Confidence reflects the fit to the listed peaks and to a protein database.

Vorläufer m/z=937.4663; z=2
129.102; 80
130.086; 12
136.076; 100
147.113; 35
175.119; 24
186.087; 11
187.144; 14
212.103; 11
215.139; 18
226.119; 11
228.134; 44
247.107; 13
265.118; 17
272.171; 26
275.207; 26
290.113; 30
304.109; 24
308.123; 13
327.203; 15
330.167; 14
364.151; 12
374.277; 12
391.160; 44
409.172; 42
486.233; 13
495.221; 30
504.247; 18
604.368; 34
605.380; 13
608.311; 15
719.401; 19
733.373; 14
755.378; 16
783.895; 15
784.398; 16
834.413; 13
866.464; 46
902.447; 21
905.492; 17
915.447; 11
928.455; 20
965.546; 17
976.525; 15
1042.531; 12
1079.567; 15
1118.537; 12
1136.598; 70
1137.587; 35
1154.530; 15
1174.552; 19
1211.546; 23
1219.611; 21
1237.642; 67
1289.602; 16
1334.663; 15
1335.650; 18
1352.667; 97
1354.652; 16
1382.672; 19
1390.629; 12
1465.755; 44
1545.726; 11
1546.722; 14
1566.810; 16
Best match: GSYTLDTGNVFDTEVKK (prob. 99%)
Modified residues: none | Formula: C82H128N20O30 | Monoisotopic mass: 1872.9105 Da | Precursor mass error: +4.0 ppm | Intensity explained: 66% | Bonds covered: 13 of 16 | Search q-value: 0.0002 | Stretches of unproven order: G1-Y3, T13-E14
Fragment matches: y1-H2O (129.102), y1-NH3 (130.086), imm(Y) (136.076), y1 (147.113), int TL-CO (187.144), int TL (215.139), int YT-H2O (247.107), int YT (265.118), y2 (275.207), b3-H2O (290.113), b3 (308.123), int TLD (330.167), int FDT (364.151), y3 (374.277), b4-H2O (391.160), b4 (409.172), b5-H2O (504.247), y5 (604.368), y6 (719.401), y13++ (733.373), y14++ (783.895), y14++ isotope (784.398), y7 (866.464), precursor-H2O++ (928.455), y8 (965.546), y9 (1079.567), y10 (1136.598), y11-H2O (1219.611), y11 (1237.642), y12-H2O (1334.663), y12-NH3 (1335.650), y12 (1352.667), y13 (1465.755), y14 (1566.810)

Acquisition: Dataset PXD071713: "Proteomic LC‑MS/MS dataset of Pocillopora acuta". The sample comes from Pocillopora acuta. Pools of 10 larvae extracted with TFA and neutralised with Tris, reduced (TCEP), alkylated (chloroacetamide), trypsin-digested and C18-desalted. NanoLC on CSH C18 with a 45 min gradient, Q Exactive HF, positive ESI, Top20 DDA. Recorded for this sample: material: whole larvae (pool of 10); time: stage 4 settler. Proteolysis: trypsin. How were the spectra acquired? On Q Exactive HF, using HCD.